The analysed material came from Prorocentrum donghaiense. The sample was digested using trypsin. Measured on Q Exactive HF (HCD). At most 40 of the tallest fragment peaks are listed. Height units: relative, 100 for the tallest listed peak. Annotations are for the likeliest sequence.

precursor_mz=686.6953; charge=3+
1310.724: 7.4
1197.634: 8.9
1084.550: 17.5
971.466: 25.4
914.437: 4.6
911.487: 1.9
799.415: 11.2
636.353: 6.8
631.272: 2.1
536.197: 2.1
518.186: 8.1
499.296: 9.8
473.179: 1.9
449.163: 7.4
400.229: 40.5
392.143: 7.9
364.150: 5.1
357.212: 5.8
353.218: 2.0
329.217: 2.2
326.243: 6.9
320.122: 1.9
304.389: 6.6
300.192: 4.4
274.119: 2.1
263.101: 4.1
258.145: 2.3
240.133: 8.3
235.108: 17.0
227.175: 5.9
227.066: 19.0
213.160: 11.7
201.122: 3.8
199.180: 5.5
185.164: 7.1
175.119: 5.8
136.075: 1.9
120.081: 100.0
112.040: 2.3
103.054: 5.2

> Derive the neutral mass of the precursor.
With 1.00728 as the proton mass, (m/z − 1.00728) × 3 = 2057.064 Da.

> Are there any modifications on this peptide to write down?
Yes. Present: acetylation on the N-terminus.

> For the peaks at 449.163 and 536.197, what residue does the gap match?
Difference 87.034, in line with serine (S) (residue mass 87.032).

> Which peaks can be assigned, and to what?
120.081 F immonium | 136.075 Y immonium | 175.119 y1 | 185.164 internal LV-28 | 199.180 internal LL-28 | 201.122 internal SL | 213.160 internal LV | 227.066 b2-18 | 227.175 internal LL | 235.108 internal DF-28 | 240.133 internal GSL-18 | 258.145 internal GSL | 263.101 internal DF | 300.192 internal SLV | 320.122 internal DFG | 326.243 internal LVL | 357.212 internal GSLV | 364.150 a3 | 392.143 b3 | 400.229 y3 | 449.163 b4 | 473.179 internal GDYH | 499.296 y4 | 518.186 b5-18 | 536.197 b5 | 631.272 b6-18 | 636.353 y5 | 799.415 y6 | 914.437 y7 | 971.466 y8 | 1084.550 y9 | 1197.634 y10 | 1310.724 y11

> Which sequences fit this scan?
[+42.0106]-SDFGSLVLLIGDYHVPQR
P(correct): 0.99

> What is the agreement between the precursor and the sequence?
That is an error of +2.9 ppm, since the calculated m/z is 686.6933.

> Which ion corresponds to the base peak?
Identity of m/z 120.081: F immonium - the immonium ion of phenylalanine.